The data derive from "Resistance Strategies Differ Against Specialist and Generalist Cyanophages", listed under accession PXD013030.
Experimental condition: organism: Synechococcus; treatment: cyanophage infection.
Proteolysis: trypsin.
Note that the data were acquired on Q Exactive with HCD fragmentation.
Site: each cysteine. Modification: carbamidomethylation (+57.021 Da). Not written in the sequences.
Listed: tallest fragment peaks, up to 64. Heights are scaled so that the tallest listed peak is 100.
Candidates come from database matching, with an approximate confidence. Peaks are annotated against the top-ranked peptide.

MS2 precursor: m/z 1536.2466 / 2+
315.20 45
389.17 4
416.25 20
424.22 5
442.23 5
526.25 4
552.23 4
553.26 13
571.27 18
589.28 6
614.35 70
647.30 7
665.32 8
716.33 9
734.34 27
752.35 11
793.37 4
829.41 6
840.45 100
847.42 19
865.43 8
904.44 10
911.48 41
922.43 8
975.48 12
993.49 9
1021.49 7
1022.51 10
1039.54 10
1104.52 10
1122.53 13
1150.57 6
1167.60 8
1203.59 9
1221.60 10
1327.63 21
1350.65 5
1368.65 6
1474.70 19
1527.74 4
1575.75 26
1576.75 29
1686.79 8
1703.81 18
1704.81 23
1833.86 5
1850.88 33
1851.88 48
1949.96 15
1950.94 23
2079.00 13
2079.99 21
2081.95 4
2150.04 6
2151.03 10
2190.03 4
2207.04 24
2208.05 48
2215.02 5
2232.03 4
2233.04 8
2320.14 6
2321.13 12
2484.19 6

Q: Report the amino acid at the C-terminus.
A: Lysine (K)

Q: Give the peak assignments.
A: y3 (315.20); y4 (416.25); y6 (614.35); y8 (840.45); y9 (911.48); y10 (1039.54); y11 (1167.60); y12 (1327.63); y13 (1474.70); y14 (1575.75); y15 (1703.81); y16 (1850.88); y17 (1949.96); y17++ (975.48); y19 (2150.04); y20 (2207.04); y21 (2320.14); b6 (589.28); b7 (752.35); b8 (865.43); b10 (993.49); b11 (1122.53); b12 (1221.60); b20 (2232.03); y10-NH3 (1022.51); y11-NH3 (1150.57); y15-NH3 (1686.79); y16-NH3 (1833.86); y20-NH3 (2190.03); b5-H2O (442.23); b6-H2O (571.27); b7-H2O (734.34); b8-H2O (847.42); b9-H2O (904.44); b11-H2O (1104.52); b12-H2O (1203.59); b13-H2O (1350.65); b20-NH3 (2215.02); int TGTE (389.17); int PEPTT (526.25); y14 iso1 (1576.75); y15 iso1 (1704.81); y16 iso1 (1851.88); y19 iso1 (2151.03); y20 iso1 (2208.05); b20 iso1 (2233.04); y21 iso1 (2321.13)

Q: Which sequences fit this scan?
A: SITGTEYLGAEVFQTFCQQAPEPTTPAK
ID confidence: 99%

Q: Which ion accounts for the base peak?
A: You are looking at y8 at m/z 840.45, which corresponds to the last 8 residues (PEPTTPAK), charge 1+.

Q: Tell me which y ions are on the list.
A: y3, y4, y6, y8, y9, y10, y11, y12, y13, y14, y15, y16, y17, y19, y20 and y21.

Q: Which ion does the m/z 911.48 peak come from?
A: The signal at m/z 911.48 is annotated y9: the last 9 residues (APEPTTPAK), charge 1+.

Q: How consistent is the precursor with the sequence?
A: Theory gives m/z 1536.2370; the error is then +6.3 ppm.